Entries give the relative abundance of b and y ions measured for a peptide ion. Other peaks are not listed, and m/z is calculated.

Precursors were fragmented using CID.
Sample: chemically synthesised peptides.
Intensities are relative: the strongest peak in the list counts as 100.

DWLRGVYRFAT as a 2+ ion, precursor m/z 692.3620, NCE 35
302.11 / 3 b(2), 494.27 / 1 y(4), 523.78 / 11 b(8)++, 541.81 / 2 y(9)++, 571.30 / 4 b(4), 597.31 / 3 b(9)++,
632.83 / 14 b(10)++, 634.85 / 100 y(10)++, 657.34 / 3 y(5), 727.39 / 3 b(6), 813.43 / 13 y(7), 890.45 / 3 b(7)

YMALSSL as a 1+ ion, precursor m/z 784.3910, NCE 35
219.13 / 2 y(2), 295.11 / 31 b(2), 306.17 / 8 y(3), 366.15 / 99 b(3), 419.25 / 22 y(4), 479.23 / 100 b(4),
490.29 / 59 y(5), 566.26 / 92 b(5), 621.33 / 8 y(6), 653.30 / 97 b(6)

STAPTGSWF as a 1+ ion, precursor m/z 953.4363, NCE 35
515.25 / 3 b(6), 602.28 / 7 b(7), 694.32 / 100 y(6), 765.36 / 29 y(7), 788.36 / 22 b(8)

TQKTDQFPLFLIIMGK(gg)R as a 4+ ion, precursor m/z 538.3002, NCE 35
175.12 / 2 y(1), 230.11 / 4 b(2), 237.64 / 1 y(3)++, 287.65 / 2 b(5)++, 303.16 / 14 y(4)++, 351.67 / 3 b(6)++,
358.21 / 8 b(3), 359.71 / 36 y(5)++, 416.25 / 24 y(6)++, 417.26 / 14 y(2), 425.21 / 25 b(7)++, 434.60 / 25 y(10)+++,
459.26 / 4 b(4), 472.79 / 7 y(7)++, 474.28 / 100 y(3), 483.62 / 5 y(11)+++, 526.31 / 9 y(12)+++, 530.28 / 14 b(9)++,
546.32 / 2 y(8)++, 574.28 / 4 b(5), 598.33 / 2 y(14)+++, 602.87 / 7 y(9)++, 603.81 / 23 b(10)++, 605.32 / 87 y(4),
641.03 / 18 y(15)+++, 651.39 / 63 y(10)++, 659.36 / 1 b(16)+++, 660.35 / 42 b(11)++, 683.72 / 4 y(16)+++, 702.34 / 11 b(6),
716.90 / 88 b(12)++, 718.40 / 49 y(5), 724.93 / 13 y(11)++, 773.44 / 27 b(13)++, 788.96 / 4 y(12)++, 831.49 / 6 y(6),
838.96 / 1 b(14)++, 849.41 / 21 b(7), 944.57 / 1 y(7)

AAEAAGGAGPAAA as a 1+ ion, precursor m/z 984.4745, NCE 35
386.20 / 4 y(5), 414.20 / 2 b(5), 457.24 / 5 y(6), 514.26 / 4 y(7), 528.24 / 4 b(7), 571.28 / 17 y(8),
599.28 / 26 b(8), 642.32 / 11 y(9), 656.30 / 29 b(9), 713.36 / 10 y(10), 753.35 / 13 b(10), 824.39 / 46 b(11),
842.40 / 10 y(11), 895.43 / 100 b(12), 913.44 / 6 y(12)

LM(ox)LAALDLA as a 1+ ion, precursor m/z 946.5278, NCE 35
374.21 / 2 b(3), 445.25 / 3 b(4), 502.29 / 1 y(5), 516.29 / 7 b(5), 573.32 / 2 y(6), 629.37 / 23 b(6),
686.41 / 5 y(7), 744.40 / 48 b(7), 833.44 / 2 y(8), 857.48 / 100 b(8)

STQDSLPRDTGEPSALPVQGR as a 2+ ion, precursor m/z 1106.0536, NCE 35
556.32 / 6 y(5), 669.40 / 2 y(6), 740.44 / 2 y(7), 790.41 / 7 y(15)++, 846.96 / 3 y(16)++, 885.44 / 2 b(8),
890.47 / 100 y(17)++, 924.53 / 39 y(9), 947.98 / 3 y(18)++, 1000.47 / 20 b(9), 1053.57 / 2 y(10), 1110.59 / 2 y(11),
1158.54 / 2 b(11), 1211.64 / 22 y(12), 1287.58 / 23 b(12), 1326.66 / 4 y(13), 1542.70 / 2 b(15), 1655.79 / 9 b(16)